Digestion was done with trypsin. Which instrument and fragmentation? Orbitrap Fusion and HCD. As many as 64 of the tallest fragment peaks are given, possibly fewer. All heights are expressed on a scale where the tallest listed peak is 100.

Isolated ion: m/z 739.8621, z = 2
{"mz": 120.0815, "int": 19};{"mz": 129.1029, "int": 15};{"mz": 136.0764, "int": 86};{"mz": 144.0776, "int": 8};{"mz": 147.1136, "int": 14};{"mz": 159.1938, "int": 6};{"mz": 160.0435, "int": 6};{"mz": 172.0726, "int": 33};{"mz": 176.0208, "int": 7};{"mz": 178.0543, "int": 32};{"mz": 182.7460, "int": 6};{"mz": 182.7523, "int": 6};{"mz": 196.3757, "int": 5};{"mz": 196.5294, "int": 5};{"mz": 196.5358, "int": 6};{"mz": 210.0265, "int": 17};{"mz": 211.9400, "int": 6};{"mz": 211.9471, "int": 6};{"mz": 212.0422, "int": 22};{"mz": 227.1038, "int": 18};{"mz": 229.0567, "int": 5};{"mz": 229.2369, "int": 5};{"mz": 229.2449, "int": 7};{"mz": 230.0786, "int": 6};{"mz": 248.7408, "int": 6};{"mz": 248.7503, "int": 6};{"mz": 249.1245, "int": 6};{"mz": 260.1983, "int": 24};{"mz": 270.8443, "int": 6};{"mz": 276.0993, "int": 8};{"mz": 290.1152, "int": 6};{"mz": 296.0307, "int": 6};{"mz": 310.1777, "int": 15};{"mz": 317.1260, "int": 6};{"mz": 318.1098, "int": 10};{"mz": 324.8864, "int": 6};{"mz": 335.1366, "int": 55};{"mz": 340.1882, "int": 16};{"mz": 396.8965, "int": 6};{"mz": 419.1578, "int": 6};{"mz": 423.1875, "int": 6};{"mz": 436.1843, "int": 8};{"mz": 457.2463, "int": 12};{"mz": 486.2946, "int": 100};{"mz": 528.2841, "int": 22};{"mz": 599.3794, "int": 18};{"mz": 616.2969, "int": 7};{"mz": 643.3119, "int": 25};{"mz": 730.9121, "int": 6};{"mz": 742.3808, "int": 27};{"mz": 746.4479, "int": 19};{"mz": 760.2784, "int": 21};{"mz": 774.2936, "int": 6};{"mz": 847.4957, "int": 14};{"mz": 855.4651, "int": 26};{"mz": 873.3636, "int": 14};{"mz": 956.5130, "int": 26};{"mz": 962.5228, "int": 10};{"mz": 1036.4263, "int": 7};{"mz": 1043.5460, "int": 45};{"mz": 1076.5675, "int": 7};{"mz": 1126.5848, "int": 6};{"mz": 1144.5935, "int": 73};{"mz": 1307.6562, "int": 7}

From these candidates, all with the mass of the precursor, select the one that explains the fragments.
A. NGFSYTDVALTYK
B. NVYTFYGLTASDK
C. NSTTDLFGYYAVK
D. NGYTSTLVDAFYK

Answer D: NGYTSTLVDAFYK.

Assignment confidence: 99%
Fragment assignments:
120.0815  Imm-F
129.1029  y1-H2O
136.0764  Imm-Y
144.0776  a2
147.1136  y1
172.0726  b2
310.1777  y2
317.1260  b3-H2O
318.1098  b3-NH3
335.1366  b3
419.1578  b4-NH3
436.1843  b4
457.2463  y3
528.2841  y4
643.3119  y5
742.3808  y6
855.4651  y7
956.5130  y8
1043.5460  y9
1126.5848  y10-H2O
1144.5935  y10
1307.6562  y11